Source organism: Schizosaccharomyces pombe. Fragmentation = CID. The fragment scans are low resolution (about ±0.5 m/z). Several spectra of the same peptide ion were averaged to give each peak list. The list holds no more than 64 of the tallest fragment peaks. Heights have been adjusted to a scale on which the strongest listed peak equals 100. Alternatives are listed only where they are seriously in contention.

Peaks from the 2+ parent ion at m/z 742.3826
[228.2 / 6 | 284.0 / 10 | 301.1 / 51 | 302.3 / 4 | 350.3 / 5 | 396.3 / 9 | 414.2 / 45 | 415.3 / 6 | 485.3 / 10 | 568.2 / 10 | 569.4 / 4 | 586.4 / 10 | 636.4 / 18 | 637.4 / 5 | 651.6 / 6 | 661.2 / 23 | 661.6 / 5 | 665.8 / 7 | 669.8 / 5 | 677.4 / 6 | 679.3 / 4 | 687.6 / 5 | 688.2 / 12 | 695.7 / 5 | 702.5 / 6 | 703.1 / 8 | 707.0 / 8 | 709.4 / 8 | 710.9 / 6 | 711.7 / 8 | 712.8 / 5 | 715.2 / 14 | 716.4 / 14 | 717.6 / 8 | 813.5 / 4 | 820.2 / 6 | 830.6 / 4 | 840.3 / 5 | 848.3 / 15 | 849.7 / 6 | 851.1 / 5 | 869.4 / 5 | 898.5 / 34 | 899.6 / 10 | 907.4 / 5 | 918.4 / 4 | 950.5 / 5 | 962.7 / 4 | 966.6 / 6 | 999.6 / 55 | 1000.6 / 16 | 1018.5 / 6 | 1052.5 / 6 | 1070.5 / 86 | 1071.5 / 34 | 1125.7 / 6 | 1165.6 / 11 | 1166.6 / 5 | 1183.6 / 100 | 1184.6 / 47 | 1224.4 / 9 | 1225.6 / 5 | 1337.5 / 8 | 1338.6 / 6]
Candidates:
1) YHLATFDNYVLK | 99%
Chemical formula: C71H102N16O19 | Calculated monoisotopic mass: 1482.7507 Da | Matched intensity: 73% | Bond coverage: 8 of 11 | Organism: Schizosaccharomyces pombe | Stretches of unproven order: F6-D7, N8-V10
Marked peaks: y10 (1183.6), y9 (1070.5), y8 (999.6), b2 (301.1), y10 isotope (1184.6), b3 (414.2), y9 isotope (1071.5), y7 (898.5), y11 2+ (661.2), y5 (636.4), y8 isotope (1000.6), b7 (848.3), b6-H2O (715.2), y10-H2O (1165.6), b4 (485.3), b5-H2O (568.2), b5 (586.4), y7 isotope (899.6), b10 (1224.4), b3-H2O (396.3), b11 (1337.5), y9-H2O (1052.5), b11 isotope (1338.6), b3 isotope (415.3), y5 isotope (637.4), b10 isotope (1225.6)